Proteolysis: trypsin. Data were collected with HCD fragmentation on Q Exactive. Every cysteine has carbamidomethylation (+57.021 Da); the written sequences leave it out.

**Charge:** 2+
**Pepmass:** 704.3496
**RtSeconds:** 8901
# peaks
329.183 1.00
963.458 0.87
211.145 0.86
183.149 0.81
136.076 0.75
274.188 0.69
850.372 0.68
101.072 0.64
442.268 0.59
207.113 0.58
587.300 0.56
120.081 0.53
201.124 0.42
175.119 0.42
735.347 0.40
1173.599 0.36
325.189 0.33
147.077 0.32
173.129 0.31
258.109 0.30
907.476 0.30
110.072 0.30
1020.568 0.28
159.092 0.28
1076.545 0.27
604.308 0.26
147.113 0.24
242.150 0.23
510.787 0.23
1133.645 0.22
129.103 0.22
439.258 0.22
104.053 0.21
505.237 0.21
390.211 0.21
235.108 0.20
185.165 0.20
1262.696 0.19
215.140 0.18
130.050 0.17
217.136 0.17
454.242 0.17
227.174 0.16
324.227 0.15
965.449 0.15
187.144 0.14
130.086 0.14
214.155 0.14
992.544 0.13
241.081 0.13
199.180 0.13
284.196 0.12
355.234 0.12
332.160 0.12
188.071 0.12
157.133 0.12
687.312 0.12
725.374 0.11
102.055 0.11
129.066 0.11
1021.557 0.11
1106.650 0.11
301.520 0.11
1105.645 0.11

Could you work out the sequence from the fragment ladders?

Charge 2+ and m/z 704.3496 put the neutral mass of the precursor at 1406.685 Da.

y series from the C-terminal end, starting value H2O + H+ (19.018):
y1 175.119: +156.101 = R
y3 390.211: +215.092 = tentatively N + T, or Q + S, order unknown
y4 505.237: +115.026 = D
y5 604.308: +99.071 = V
y6 735.347: +131.039 = M
y7 850.372: +115.025 = D
y8 963.458: +113.086 = L/I
y9 1076.545: +113.087 = L/I
y10 1173.599: +97.054 = P
Gap from the last y ion to MH+: 234.09 = tentatively A + Y, or F + S, or H + P, order unknown

b ladder (N-terminus first), start = proton (1.007):
b2 235.108: +234.101 = tentatively A + Y, or F + S, or H + P, order unknown
b3 332.160: +97.052 = P

Result: [234.101 Da]PLLDMVD[215.092 Da]R, incomplete where a mass is shown. Leu and Ile weigh the same, so both are written L.

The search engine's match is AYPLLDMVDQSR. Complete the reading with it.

234.101: AY, 234.100 by calculation
215.092: QS, 215.091 by calculation
Total: 1406.686 Da calculated, 1406.685 Da from the precursor.

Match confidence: very high, 99%
Peak identities:
175.119 y1
390.211 y3
505.237 y4
604.308 y5
735.347 y6
850.372 y7
963.458 y8
1076.545 y9
1173.599 y10
587.300 y10++
235.108 b2
332.160 b3
207.113 a2
324.227 internal-PLL
439.258 internal-PLLD
101.072 immonium Q
104.053 immonium M
136.076 immonium Y